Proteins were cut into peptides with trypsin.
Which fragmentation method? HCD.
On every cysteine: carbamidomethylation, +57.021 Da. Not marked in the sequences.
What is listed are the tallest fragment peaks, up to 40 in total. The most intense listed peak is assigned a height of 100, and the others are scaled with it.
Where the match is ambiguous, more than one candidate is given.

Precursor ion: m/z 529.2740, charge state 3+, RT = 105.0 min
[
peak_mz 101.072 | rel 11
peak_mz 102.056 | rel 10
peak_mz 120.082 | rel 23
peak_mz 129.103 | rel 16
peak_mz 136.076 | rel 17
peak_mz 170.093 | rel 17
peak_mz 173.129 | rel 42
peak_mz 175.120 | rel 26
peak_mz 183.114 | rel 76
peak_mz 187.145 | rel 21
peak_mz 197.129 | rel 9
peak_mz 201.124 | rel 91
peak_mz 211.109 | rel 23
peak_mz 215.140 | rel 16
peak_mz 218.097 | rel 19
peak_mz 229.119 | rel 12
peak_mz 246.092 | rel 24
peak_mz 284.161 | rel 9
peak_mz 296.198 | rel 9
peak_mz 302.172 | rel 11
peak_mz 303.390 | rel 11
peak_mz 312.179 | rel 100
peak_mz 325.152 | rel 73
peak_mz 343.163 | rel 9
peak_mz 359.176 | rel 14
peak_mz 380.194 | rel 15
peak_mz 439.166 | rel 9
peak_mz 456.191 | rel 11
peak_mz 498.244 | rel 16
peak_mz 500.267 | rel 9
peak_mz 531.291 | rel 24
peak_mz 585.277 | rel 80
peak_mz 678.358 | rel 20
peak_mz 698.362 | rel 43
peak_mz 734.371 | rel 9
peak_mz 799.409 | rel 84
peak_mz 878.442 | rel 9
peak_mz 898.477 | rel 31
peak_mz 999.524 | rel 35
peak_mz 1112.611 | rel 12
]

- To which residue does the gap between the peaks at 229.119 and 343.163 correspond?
  The gap is 114.044, which matches asparagine (N), residue mass 114.043.

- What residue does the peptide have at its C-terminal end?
  It is arginine (R).

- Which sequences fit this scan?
  EVNMLTVTLSADHR
Certainty: 99%

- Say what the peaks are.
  [(175.120, "y1+ +R"), (312.179, "y2+ +H"), (498.244, "y4+ +AD"), (585.277, "y5+ +S"), (698.362, "y6+ +L"), (799.409, "y7+ +T"), (898.477, "y8+ +V"), (999.524, "y9+ +T"), (500.267, "y9++"), (1112.611, "y10+ +L"), (229.119, "b2+ +EV"), (343.163, "b3+ +N"), (211.109, "b2-H2O+"), (325.152, "b3-H2O+"), (456.191, "b4-H2O+"), (102.056, "a1+"), (201.124, "a2+"), (187.145, "LT-CO internal"), (197.129, "LT-H2O internal"), (215.140, "LT internal"), (218.097, "NM-CO internal"), (246.092, "NM internal"), (284.161, "TVT-H2O internal"), (302.172, "TVT internal"), (359.176, "NML internal")]

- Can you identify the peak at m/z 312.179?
  m/z 312.179, ion y2+, the last 2 residues (HR), charge 1+.

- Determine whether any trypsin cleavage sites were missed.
  The peptide contains none.

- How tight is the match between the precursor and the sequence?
  Against the calculated m/z of 529.2716, the error is +4.5 ppm.

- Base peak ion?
  The peak at m/z 312.179 comes from y2+, that is, the last 2 residues (HR), charge 1+.